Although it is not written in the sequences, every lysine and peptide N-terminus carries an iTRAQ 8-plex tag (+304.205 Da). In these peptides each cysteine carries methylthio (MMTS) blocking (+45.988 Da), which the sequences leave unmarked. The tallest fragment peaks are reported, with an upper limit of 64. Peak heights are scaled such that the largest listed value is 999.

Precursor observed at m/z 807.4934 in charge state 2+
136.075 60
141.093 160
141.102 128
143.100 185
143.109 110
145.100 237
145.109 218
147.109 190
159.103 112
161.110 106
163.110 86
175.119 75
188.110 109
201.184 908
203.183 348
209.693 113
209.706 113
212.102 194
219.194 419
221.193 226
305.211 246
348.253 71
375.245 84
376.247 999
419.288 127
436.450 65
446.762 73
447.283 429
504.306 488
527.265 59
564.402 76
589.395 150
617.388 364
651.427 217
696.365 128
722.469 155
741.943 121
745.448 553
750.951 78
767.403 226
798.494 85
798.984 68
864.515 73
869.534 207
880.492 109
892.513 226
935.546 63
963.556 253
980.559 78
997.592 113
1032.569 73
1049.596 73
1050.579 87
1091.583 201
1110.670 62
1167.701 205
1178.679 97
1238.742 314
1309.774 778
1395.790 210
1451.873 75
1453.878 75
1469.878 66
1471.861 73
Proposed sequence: AAGLQFASKI (confident, 99%)
Modified residues: only the fixed ones
Error: -2.4 ppm
Matched intensity: 47%
Bonds covered: 9 of 9
Observed mass: 1612.972 Da
Stretches of unproven order: none
Annotation: 564.402 is y2 +KI, 651.427 is y3 +S, 722.469 is y4 +A, 869.534 is y5 +F, 997.592 is y6 +Q, 1110.670 is y7 +L, 1167.701 is y8 +G, 1238.742 is y9 +A, 376.247 is b1 +A, 447.283 is b2 +A, 504.306 is b3 +G, 617.388 is b4 +L, 745.448 is b5 +Q, 892.513 is b6 +F, 963.556 is b7 +A, 1050.579 is b8 +S, 741.943 is b9 2+ +K, 980.559 is y6-NH3, 1032.569 is b8-H2O, 348.253 is a1, 419.288 is a2, 589.395 is a4, 864.515 is a6, 798.494 is parent-H2O 2+, 798.984 is parent-NH3 2+, 305.211 is tag ion

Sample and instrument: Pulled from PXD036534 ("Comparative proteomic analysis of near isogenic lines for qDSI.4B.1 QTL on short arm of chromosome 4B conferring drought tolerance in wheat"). Source organism: Triticum aestivum. Experimental condition: strain: near-isogenic line pair qDSI.4B.1-8; material: flag leaf; time: 7 days after anthesis; fraction: 8. Proteolytic enzyme: trypsin. Instrument = Q Exactive HF.